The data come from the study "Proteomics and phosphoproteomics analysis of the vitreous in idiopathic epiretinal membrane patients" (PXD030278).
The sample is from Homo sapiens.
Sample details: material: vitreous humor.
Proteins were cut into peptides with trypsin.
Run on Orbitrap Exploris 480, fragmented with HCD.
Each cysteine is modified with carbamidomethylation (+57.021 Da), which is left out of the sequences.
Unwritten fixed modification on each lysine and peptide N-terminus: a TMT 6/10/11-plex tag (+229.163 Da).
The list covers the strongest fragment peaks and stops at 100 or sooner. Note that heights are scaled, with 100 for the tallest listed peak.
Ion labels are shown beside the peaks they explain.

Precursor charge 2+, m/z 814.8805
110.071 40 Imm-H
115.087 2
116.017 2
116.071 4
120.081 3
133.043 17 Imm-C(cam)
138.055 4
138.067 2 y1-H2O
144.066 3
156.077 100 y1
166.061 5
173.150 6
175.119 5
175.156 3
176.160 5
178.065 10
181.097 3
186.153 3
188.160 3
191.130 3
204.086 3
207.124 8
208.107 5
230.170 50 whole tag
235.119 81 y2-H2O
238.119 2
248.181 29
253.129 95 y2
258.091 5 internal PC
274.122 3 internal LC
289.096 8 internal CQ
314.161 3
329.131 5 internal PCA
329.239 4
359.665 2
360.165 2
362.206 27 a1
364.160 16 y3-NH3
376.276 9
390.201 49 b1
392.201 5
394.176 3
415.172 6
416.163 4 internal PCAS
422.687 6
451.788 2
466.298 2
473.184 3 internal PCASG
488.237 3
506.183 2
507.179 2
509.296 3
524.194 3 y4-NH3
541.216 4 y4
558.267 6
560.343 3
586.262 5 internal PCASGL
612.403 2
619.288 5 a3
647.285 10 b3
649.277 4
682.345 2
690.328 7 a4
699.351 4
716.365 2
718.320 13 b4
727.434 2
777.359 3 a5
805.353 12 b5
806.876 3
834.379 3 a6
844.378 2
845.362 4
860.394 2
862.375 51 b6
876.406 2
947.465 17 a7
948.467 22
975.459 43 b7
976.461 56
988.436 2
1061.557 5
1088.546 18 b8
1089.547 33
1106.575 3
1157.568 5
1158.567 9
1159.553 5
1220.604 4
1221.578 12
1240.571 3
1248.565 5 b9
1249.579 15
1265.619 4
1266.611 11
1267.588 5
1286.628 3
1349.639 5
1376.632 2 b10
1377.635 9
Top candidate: CPCASGLLCQPH (near certain)
Calculated monoisotopic mass: 1627.7472 Da; Protein's organism: Homo sapiens; Specificity: one end was not made by the enzyme; Order taken from the database: P2-C3